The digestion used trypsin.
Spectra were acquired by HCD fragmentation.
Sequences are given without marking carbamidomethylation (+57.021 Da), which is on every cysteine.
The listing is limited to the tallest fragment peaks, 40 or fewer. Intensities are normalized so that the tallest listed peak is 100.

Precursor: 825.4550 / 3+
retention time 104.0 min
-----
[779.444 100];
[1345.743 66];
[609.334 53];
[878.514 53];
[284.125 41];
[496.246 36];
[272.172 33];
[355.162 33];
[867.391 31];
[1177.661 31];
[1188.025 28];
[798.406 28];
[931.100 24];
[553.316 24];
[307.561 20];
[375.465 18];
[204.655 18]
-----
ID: ECLQTALSLLPADALVGLITYGR (highly likely, 90%)
Chemical formula: C110H184N28O34S | Explained intensity: 65% | Cleavages seen: 6 of 22 | Observed mass: 2473.343 Da | Residues whose order the peaks leave open: E1-L10, P11-A12, D13-L15, G17-L18, T20-R23
Fragment ions: 496.246: y4; 609.334: y5; 779.444: y7; 878.514: y8; 1177.661: y11; 1345.743: y13; 284.125: internal-PAD; 355.162: internal-PADA